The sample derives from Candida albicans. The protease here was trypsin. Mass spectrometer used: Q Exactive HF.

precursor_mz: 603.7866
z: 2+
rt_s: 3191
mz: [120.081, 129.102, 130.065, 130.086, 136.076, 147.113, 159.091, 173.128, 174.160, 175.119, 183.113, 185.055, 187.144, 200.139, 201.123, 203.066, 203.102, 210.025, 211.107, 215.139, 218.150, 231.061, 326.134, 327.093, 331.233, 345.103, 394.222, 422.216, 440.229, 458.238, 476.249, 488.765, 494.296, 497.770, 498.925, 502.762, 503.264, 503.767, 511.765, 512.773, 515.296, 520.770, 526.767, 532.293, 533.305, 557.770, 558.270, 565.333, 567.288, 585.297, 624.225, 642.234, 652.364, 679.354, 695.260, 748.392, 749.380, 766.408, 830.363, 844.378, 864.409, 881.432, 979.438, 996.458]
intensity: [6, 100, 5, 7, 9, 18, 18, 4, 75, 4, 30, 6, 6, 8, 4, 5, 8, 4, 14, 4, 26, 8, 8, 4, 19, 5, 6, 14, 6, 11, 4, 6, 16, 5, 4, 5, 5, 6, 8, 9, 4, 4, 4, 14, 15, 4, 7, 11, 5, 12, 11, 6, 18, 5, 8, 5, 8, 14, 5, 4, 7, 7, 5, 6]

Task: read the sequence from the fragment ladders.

The uncharged mass of the precursor at m/z 603.7866 (2+) is 1205.559 Da.

With water plus a proton (19.018) as the starting point, the y ladder from the C-terminus reads:
y1 147.113: +128.095 = K
y2 218.150: +71.037 = A
y3 331.233: +113.083 = L/I
y4 494.296: +163.063 = Y
y5 565.333: +71.037 = A
y6 652.364: +87.031 = S
y7 766.408: +114.044 = N
y8 881.432: +115.024 = D
y9 996.458: +115.026 = D
Step from the last y ion to MH+: 210.11 = residues left unassigned

Starting from a proton (1.007), the b series reads from the N-terminus:
b 211.107: +210.100 = residues left unassigned
b 326.134: +115.027 = D
b 642.234: +316.100 = residues left unassigned

These steps get as far as <210.100>DDNSAYLAK, leaving the gaps open. Mass does not tell L from I, so L stands for either.

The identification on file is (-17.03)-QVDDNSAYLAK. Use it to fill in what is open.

(-17.03)-QV accounts for the 210.100 gap (calc. 210.100).
Peptide mass: 1205.556 Da (calculated).

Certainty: secure
Assigned peaks: 129.102 = y1-H2O, 130.086 = y1-NH3, 136.076 = imm. Y, 147.113 = y1, 183.113 = a2, 200.139 = y2-H2O, 201.123 = y2-NH3, 211.107 = b2, 218.150 = y2, 326.134 = b3, 331.233 = y3, 345.103 = internal DDN, 494.296 = y4, 565.333 = y5, 624.225 = b6-H2O, 642.234 = b6, 652.364 = y6, 695.260 = b7-H2O, 748.392 = y7-H2O, 749.380 = y7-NH3, 766.408 = y7, 864.409 = y8-NH3, 881.432 = y8, 979.438 = y9-NH3, 996.458 = y9